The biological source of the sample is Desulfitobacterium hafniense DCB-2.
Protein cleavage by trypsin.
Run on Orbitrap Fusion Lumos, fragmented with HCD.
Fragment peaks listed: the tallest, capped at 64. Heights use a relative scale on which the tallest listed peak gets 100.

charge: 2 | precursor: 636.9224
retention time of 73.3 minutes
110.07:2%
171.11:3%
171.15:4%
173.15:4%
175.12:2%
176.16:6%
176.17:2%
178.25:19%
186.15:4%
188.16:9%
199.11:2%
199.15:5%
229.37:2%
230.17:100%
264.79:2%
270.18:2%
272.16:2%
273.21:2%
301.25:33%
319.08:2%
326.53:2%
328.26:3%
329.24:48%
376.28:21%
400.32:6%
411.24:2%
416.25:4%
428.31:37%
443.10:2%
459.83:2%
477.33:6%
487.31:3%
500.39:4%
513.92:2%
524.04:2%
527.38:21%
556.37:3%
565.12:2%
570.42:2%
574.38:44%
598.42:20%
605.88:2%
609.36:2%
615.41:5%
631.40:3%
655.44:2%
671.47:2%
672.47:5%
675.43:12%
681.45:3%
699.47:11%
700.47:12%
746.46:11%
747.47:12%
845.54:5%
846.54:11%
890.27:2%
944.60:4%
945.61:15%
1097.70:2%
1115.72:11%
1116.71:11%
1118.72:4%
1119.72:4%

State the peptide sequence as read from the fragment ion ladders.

The precursor m/z of 636.9224 at charge 2+ translates to a neutral mass of 1271.830 Da.

Take water plus a proton (19.018) as the start and read the y series from the C-terminus:
y1 376.28: +357.26 = K(+229.16)
y2 477.33: +101.05 = T
y3 574.38: +97.05 = P
y4 675.43: +101.05 = T
y5 746.46: +71.03 = A
y6 845.54: +99.08 = V
y7 944.60: +99.06 = V
Subtract the last y ion from the whole peptide (MH+): 328.24 = V with the terminal +229.16

b series, N-terminal end first, starting from the mass of a proton (1.007):
b1 329.24: +328.23 = V with the terminal +229.16
b2 428.31: +99.07 = V
b3 527.38: +99.07 = V
b4 598.42: +71.04 = A
b5 699.47: +101.05 = T
Subtract the last b ion from the whole peptide (MH+, less water): 555.36 = a stretch that the mass alone does not identify

Assigned peptide (tmt)-VVVATPTK(tmt), theoretical mass 1271.822 Da.

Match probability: 99%
Labelled peaks:
171.11 → internal VA
171.15 → internal VV-CO
199.11 → internal TP
199.15 → internal VV
230.17 → intact tag
270.18 → internal VVA
272.16 → internal VAT
301.25 → a(1)
329.24 → b(1)
376.28 → y(1)
400.32 → a(2)
428.31 → b(2)
477.33 → y(2)
527.38 → b(3)
556.37 → y(3)-H2O
570.42 → a(4)
574.38 → y(3)
598.42 → b(4)
671.47 → a(5)
675.43 → y(4)
681.45 → b(5)-H2O
699.47 → b(5)
746.46 → y(5)
845.54 → y(6)
944.60 → y(7)